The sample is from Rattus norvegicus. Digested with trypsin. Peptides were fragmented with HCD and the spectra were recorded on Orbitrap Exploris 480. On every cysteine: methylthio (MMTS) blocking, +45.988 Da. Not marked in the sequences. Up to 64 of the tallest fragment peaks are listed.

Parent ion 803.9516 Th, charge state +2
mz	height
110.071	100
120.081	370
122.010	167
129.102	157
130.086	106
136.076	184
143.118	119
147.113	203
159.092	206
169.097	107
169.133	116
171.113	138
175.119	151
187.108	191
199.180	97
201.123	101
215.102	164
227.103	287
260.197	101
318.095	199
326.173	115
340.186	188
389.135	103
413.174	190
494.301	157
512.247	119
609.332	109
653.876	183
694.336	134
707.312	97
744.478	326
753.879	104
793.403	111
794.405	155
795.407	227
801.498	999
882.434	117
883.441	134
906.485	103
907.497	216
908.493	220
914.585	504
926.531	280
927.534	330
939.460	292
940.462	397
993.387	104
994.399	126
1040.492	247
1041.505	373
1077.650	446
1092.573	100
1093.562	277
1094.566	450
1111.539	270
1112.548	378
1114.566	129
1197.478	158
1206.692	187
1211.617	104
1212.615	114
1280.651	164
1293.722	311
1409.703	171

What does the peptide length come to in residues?
14 residues.

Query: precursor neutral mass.
Computed: 1605.889 Da. Method: (m/z − 1.00728) × 2.

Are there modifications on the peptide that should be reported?
Nope.

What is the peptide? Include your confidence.
#1 VDVSEYLGPLLFVR	0.99

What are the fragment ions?
ion	m/z
immonium F	120.081
immonium Y	136.076
y1	175.119
a2	187.108
b2	215.102
y6	744.478
y7	801.498
y8	914.585
y9	1077.650
y10	1206.692
y11	1293.722
Probably co-isolated: VPEWWLVTVGCIR (2+), giving b3 326.173, y6 694.336, y7 793.403, y8 906.485, y9 1092.573